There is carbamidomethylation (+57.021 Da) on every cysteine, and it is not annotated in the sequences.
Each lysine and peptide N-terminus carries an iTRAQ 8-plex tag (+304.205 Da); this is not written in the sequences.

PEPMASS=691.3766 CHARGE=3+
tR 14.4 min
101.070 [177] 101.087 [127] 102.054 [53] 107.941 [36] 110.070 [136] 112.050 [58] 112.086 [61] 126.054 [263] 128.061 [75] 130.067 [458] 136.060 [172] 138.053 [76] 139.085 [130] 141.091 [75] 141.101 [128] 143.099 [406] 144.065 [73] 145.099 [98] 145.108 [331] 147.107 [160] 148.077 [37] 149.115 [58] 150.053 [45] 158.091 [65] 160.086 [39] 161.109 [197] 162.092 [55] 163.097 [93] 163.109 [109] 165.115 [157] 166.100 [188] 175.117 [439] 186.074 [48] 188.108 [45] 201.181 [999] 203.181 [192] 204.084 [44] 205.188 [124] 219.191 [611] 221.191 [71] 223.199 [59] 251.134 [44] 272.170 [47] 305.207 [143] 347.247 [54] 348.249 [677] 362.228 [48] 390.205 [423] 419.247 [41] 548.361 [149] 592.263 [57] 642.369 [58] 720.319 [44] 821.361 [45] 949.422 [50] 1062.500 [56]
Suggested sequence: GKSELQTQSDSQR
Certainty: good, 90%
Other candidates: nothing close
Elemental formula: C71[13C]14H146N26[15N]2O31
Precursor error: -1.9 ppm
Share of listed intensity explained: 19%
Cleavages seen: 8 of 12
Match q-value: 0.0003
Measured neutral mass: 2071.108 Da
Order taken from the database: K2-E4, S9-D10, S11-Q12
Peaks accounted for:
101.070 [177](imm Q) 101.087 [127](?) 102.054 [53](imm E) 107.941 [36](?) 110.070 [136](?) 112.050 [58](?) 112.086 [61](imm R-NH3) 126.054 [263](?) 128.061 [75](?) 130.067 [458](?) 136.060 [172](?) 138.053 [76](?) 139.085 [130](?) 141.091 [75](?) 141.101 [128](?) 143.099 [406](?) 144.065 [73](?) 145.099 [98](?) 145.108 [331](?) 147.107 [160](?) 148.077 [37](?) 149.115 [58](?) 150.053 [45](?) 158.091 [65](y1-NH3) 160.086 [39](?) 161.109 [197](?) 162.092 [55](?) 163.097 [93](?) 163.109 [109](?) 165.115 [157](?) 166.100 [188](?) 175.117 [439](y1) 186.074 [48](?) 188.108 [45](?) 201.181 [999](?) 203.181 [192](?) 204.084 [44](?) 205.188 [124](?) 219.191 [611](?) 221.191 [71](?) 223.199 [59](?) 251.134 [44](?) 272.170 [47](?) 305.207 [143](cleaved tag) 347.247 [54](?) 348.249 [677](?) 362.228 [48](b1) 390.205 [423](y3) 419.247 [41](?) 548.361 [149](?) 592.263 [57](y5) 642.369 [58](?) 720.319 [44](y6) 821.361 [45](y7) 949.422 [50](y8) 1062.500 [56](y9)

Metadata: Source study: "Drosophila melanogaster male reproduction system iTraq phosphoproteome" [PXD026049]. Derived from Drosophila melanogaster. The study asks how Wolbachia (wMel) infection changes the phosphoproteome of the male reproductive system of Drosophila melanogaster, in relation to spermatogenesis. Male reproductive systems from Wolbachia-infected flies and uninfected (Wolbachia-free) flies were compared in three biological replicates each using iTRAQ labelling and phosphopeptide enrichment. Experimental condition: material: male reproductive system (testis, accessory gland, ejaculatory duct, ejaculatory bulb); extract: TiO2 phosphopeptide enrichment; mixed conditions: Wolbachia wMel-infected and uninfected males, 3 replicates each. The digest was prepared with trypsin. Instrument: Q Exactive HF; fragmentation: HCD.